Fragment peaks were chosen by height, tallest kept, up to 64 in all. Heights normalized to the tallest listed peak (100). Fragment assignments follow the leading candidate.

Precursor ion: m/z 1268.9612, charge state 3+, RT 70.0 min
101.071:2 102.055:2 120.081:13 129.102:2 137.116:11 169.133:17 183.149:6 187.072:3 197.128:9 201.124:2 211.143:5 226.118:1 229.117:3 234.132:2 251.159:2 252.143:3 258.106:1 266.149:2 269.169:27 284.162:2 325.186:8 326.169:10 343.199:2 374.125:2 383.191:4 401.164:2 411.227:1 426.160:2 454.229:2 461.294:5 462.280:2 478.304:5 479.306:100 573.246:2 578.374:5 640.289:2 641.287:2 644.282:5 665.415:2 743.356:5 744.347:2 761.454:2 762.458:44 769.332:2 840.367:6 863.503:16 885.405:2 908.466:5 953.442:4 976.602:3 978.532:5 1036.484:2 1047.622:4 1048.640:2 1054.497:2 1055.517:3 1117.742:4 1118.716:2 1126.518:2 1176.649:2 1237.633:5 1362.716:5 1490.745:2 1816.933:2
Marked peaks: y4 at 479.306 | y7 at 762.458 | y2 at 269.169 | internal-PV-CO at 169.133 | y8 at 863.503 | imm. F at 120.081 | y1-H2O at 137.116 | internal-PVE at 326.169 | internal-PV at 197.128 | internal-PIN at 325.186 | internal-PI-CO at 183.149 | internal-PI at 211.143 | y5 at 578.374 | y13 at 1362.716 | b8 at 743.356 | y4-H2O at 461.294 | b10 at 978.532 | b12-NH3 at 1237.633 | y18++ at 908.466 | b7 at 644.282 | y10 at 1047.622 | internal-PVEG at 383.191 | y9 at 976.602 | internal-DL at 229.117 | internal-EG at 187.072 | y2-NH3 at 252.143 | y2-H2O at 251.159 | internal-PVEGA at 454.229 | internal-DL-CO at 201.124 | internal-TAAV at 343.199 | b6 at 573.246 | y4-NH3 at 462.280 | y11 at 1176.649 | y35++ at 1816.933 | b4 at 401.164 | y6 at 665.415 | imm. E at 102.055 | internal-GAP at 226.118 | internal-EGA at 258.106
Matches:
#1 GDLDTAAVK[Label:13C(6)15N(2)]VEFDEEFSGAPVEGAGEEALTPSVPINK[Label:13C(6)15N(2)] (90%)
Precursor error: +0.5 ppm
Intensity explained: 85%
Bond coverage: 17 of 36
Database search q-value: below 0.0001
From protein: DNA topoisomerase 2-beta (TOP2B, Q02880)
Location: 1263-1299
Measured neutral mass: 3803.862 Da
Order not shown by the fragments: G1-D2, L3-D4, T5-A6, K9-V10, E11-A19, P20-A24, G25-E26, P34-I35, N36-K37

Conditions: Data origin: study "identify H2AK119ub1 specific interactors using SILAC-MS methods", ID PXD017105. Source species: Homo sapiens. The digesting enzyme was trypsin. Acquired on Q Exactive with HCD.